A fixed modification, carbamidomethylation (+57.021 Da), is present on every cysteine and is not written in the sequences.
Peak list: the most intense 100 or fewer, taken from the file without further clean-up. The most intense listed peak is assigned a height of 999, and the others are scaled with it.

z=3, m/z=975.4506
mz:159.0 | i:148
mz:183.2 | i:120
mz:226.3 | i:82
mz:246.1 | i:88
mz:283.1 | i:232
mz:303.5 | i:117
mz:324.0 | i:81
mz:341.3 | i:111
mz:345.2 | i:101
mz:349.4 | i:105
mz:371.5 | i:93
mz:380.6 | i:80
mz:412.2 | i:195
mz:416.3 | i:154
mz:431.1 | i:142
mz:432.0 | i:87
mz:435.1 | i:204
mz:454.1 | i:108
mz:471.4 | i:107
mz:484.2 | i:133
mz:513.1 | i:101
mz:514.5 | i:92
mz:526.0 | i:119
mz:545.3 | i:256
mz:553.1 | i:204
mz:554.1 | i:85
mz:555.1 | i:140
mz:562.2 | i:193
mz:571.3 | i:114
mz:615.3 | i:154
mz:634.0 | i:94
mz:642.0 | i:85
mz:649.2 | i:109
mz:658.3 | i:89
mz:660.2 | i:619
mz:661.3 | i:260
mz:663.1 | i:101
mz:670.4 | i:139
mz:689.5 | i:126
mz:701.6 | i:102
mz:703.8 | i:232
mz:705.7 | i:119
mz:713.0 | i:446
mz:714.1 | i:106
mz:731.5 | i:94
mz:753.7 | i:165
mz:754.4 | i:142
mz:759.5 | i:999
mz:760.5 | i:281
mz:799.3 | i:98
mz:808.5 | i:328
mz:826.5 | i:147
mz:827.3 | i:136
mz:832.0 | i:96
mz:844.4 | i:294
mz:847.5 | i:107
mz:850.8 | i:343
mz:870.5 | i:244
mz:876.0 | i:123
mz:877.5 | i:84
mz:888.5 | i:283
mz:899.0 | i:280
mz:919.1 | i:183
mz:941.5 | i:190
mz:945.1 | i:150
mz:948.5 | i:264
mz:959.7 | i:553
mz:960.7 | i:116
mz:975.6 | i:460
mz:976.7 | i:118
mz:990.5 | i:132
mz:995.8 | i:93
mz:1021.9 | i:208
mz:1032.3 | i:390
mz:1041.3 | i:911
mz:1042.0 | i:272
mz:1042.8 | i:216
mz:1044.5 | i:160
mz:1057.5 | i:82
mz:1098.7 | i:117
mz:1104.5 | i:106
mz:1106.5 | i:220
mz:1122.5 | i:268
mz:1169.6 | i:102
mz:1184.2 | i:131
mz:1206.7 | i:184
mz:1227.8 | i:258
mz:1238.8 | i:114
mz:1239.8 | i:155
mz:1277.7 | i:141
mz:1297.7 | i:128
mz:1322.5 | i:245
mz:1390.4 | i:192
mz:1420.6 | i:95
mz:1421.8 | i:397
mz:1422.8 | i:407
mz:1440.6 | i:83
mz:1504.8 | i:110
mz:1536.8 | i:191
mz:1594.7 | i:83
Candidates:
#1 SVSSSPWLPQDGFDPSDYAEPMDAVVK (99%)
Molecular formula: C130H190N30O45S | Calculated mass: 2923.3222 Da | Precursor mass error: +2.7 ppm | Matched intensity: 32% | Protein's organism: Homo sapiens | Residues the ladder does not order: S1-P6, Q10-F13, S16-D17, P21-D23, V25-K27
Marked peaks:
159.0 → W immonium
246.1 → y2 or a3
345.2 → y3
380.6 → y7^2
416.3 → y4
545.3 → b6
663.1 → y12^2
731.5 → b7
759.5 → y7
760.5 → y7 iso1
826.5 → b8-18
844.4 → b8 or b16^2
888.5 → y8
941.5 → b9
959.7 → y9
960.7 → y9 iso1
1041.3 → y19^2
1122.5 → y10
1421.8 → y13
1422.8 → y13 iso1
1536.8 → y14

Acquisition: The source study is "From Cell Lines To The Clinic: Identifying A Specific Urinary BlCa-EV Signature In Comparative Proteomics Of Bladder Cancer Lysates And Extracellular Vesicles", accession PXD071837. The analysed material came from Homo sapiens. Proteins were proteolysed with trypsin. Data were collected with HCD fragmentation on Orbitrap Eclipse. Expect fragment mass errors of up to 0.5 m/z.